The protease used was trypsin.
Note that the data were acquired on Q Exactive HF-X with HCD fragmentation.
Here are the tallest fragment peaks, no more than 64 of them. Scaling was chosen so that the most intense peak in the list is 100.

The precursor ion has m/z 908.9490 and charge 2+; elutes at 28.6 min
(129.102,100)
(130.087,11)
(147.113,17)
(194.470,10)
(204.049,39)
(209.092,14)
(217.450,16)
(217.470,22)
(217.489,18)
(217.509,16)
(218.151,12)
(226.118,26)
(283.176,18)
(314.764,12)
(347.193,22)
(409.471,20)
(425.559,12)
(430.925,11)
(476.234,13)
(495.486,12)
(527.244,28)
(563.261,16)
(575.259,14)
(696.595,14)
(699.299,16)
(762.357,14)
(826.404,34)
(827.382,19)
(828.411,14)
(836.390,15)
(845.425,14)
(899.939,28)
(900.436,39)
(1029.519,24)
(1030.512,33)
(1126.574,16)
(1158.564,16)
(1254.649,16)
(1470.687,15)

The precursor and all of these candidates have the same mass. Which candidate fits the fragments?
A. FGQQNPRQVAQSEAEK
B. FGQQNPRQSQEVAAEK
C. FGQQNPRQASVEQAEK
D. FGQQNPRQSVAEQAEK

Candidate A: FGQQNPRQVAQSEAEK. The b and y ions that match come to 10 for A, 5 for B, 5 for C and 5 for D.

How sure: 99%
Peak assignments: 129.102 y1-H2O; 130.087 y1-NH3; 147.113 y1; 347.193 y3; 476.234 y4; 563.261 y5; 575.259 b5; 762.357 y7; 826.404 y15-H2O^2; 827.382 b15-NH3^2; 828.411 b7; 899.939 precursor-H2O^2; 900.436 precursor-NH3^2; 1126.574 b10; 1254.649 b11; 1470.687 b13